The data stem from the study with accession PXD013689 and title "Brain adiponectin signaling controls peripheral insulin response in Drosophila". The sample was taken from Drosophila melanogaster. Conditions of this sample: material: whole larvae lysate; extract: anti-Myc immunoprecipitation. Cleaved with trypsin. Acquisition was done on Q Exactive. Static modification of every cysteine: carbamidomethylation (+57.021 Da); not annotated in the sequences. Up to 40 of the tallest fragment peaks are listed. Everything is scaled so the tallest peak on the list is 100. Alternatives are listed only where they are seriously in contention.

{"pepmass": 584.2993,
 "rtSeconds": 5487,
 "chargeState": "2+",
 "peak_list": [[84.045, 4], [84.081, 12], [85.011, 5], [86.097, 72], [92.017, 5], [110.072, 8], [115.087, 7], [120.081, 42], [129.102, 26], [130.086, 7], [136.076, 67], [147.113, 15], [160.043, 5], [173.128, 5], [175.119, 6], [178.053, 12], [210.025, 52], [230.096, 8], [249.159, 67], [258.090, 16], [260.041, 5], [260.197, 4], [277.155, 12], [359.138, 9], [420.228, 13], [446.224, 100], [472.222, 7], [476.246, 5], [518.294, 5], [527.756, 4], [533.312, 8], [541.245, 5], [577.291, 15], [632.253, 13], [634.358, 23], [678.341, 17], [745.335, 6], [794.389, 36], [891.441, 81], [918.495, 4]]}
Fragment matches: immonium K-NH3 = 84.081, immonium L/I = 86.097, y(1)-H2O = 129.102, y(1)-NH3 = 130.086, immonium Y = 136.076, y(1) = 147.113, int(PC-CO) = 230.096, a(2) = 249.159, int(PC) = 258.090, y(2) = 260.197, b(2) = 277.155, int(PCT) = 359.138, y(3) = 420.228, y(7)²⁺ = 446.224, int(PCTL) = 472.222, y(8)²⁺ = 527.756, y(4) = 533.312, int(PCTLC) = 632.253, y(5) = 634.358, int(PCTLCI) = 745.335, y(6) = 794.389, y(7) = 891.441
Peptide call: IYPCTLCIK
Conf.: high
Mods: only the fixed ones; Elemental formula: C52H86N12O14S2; Calculated monoisotopic mass: 1166.5828 Da; Intensity explained: 74%; Cleavages seen: 8 of 8; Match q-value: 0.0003; Taxon: Drosophila melanogaster; Precursor neutral mass: 1166.584 Da; Residues whose order the peaks leave open: none